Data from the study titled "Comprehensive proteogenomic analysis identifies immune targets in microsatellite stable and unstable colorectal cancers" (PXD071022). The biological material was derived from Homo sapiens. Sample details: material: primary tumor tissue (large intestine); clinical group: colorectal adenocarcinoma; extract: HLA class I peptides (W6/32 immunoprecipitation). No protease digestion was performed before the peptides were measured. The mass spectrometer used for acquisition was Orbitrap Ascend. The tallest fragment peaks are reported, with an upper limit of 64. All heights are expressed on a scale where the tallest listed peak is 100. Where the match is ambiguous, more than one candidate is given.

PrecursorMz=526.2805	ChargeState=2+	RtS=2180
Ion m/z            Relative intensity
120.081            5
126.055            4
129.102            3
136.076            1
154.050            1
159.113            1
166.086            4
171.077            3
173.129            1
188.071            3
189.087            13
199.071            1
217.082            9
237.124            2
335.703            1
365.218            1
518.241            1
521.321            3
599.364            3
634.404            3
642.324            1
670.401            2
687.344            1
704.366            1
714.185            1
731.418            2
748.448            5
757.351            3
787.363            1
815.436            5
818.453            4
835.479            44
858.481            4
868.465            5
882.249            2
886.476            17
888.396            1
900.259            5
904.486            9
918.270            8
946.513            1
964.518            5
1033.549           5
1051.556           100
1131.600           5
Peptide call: SESNLRKAF
Certainty: 99%
Close rivals: none
Mods: none | Formula: C45H74N14O15 | Monoisotopic mass: 1050.5458 Da | Matched intensity: 77% | Source protein: Transitional endoplasmic reticulum ATPase (VCP, P55072) | Neutral mass: 1050.546 Da | Order not shown by the fragments: none
Ions assigned:
166.086 y(1) +F
237.124 y(2) +A
365.218 y(3) +K
521.321 y(4) +R
634.404 y(5) +L
748.448 y(6) +N
835.479 y(7) +S
964.518 y(8) +E
217.082 b(2) +SE
687.344 b(6)
815.436 b(7) +K
886.476 b(8) +A
731.418 y(6)-NH3
818.453 y(7)-NH3
946.513 y(8)-H2O
199.071 b(2)-H2O
868.465 b(8)-H2O
189.087 a(2)
858.481 a(8)
1051.556 parent
120.081 imm(F)